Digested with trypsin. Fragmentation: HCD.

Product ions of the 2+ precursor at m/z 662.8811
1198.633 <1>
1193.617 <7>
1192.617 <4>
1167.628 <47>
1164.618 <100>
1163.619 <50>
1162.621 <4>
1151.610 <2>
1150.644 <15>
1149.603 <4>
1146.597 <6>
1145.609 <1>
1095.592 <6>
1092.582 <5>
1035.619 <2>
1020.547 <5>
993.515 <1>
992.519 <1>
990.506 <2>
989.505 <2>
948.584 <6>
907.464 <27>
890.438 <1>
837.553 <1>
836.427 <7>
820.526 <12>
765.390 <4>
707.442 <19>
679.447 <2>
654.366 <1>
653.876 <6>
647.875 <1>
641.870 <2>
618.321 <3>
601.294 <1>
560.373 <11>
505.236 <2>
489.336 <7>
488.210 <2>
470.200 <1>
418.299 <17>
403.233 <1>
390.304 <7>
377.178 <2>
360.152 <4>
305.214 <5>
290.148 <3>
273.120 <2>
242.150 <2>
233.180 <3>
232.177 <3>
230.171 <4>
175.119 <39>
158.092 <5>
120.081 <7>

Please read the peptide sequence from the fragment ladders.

The precursor at m/z 662.8811 with charge 2+ has a neutral mass of 1323.748 Da.

Reading the y ions from the C-terminus, with water plus a proton (19.018) as the start:
y1 175.119: +156.101 = R
y2 290.148: +115.029 = D
y3 377.178: +87.030 = S
y4 505.236: +128.058 = Q
y5 618.321: +113.085 = L/I
y6 765.390: +147.069 = F
y7 836.427: +71.037 = A
y8 907.464: +71.037 = A
Delta mass, final y ion to intact peptide (MH+): 417.29 = L/I with the terminal +304.21

b series from the N-terminal end, starting value H+ (1.007):
b1 418.299: +417.292 = L/I with the terminal +304.21
b2 489.336: +71.037 = A
b3 560.373: +71.037 = A
b4 707.442: +147.069 = F
b5 820.526: +113.084 = L/I
b6 948.584: +128.058 = Q
b7 1035.619: +87.035 = S
b8 1150.644: +115.025 = D
Final b -> MH+ less water: 156.10 = R

Assigned peptide (tmtpro)-IAAFLQSDR, theoretical mass 1323.747 Da. The ladders do not distinguish L from I.

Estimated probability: 99%
Explained peaks: y1+ (175.12); y2+ (290.15); y3+ (377.18); y4+ (505.24); y5+ (618.32); y6+ (765.39); y7+ (836.43); y8+ (907.46); b1+ (418.30); b2+ (489.34); b3+ (560.37); b4+ (707.44); b5+ (820.53); b6+ (948.58); b7+ (1035.62); b8+ (1150.64); y1-NH3+ (158.09); y2-NH3+ (273.12); y3-NH3+ (360.15); y4-NH3+ (488.21); y5-NH3+ (601.29); y8-NH3+ (890.44); a1+ (390.30); a4+ (679.45); parent-H2O++ (653.88); parent-NH3++ (654.37); internal-LQ (242.15); internal-AAFL (403.23); imm. F (120.08); intact tag (305.21)